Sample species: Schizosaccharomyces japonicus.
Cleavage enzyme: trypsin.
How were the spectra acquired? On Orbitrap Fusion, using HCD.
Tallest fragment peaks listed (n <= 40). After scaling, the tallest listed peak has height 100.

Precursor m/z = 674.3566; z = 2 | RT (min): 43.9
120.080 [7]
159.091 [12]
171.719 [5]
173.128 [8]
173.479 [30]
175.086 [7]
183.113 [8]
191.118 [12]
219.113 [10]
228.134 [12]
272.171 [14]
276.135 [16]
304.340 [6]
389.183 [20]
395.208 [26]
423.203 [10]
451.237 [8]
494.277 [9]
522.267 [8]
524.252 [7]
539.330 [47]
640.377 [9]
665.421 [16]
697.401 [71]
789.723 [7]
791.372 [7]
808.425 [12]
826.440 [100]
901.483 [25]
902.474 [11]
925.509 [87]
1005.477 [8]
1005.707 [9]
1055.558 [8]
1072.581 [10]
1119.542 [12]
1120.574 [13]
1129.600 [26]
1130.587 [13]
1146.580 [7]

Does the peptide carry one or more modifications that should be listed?
No, none.

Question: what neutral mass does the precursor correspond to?
From (m/z − 1.00728) × 2 we get 1346.699 Da.

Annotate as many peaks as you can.
y2 +PR: 272.17
y5 +PAV: 539.33
y6 +T: 640.38
y7 +G: 697.40
y8 +E: 826.44
y9 +V: 925.51
y10 +F: 1072.58
y11 +G: 1129.60
b2 +AF: 219.11
b3 +G: 276.14
b4 +F: 423.20
b5 +V: 522.27
y8-H2O: 808.43
y10-NH3: 1055.56
b8-H2O: 791.37
a2: 191.12
a4: 395.21
a5: 494.28
internal FGFV: 451.24
imm F: 120.08

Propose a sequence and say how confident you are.
AFGFVEGTPAVPR
How sure: 0.99

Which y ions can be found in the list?
y2, y5, y6, y7, y8, y9, y10 and y11.

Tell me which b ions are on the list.
b2, b3, b4 and b5.

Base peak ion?
Peak at m/z 826.440, assigned y8: the last 8 residues (EGTPAVPR), charge 1+.

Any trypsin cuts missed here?
No, none.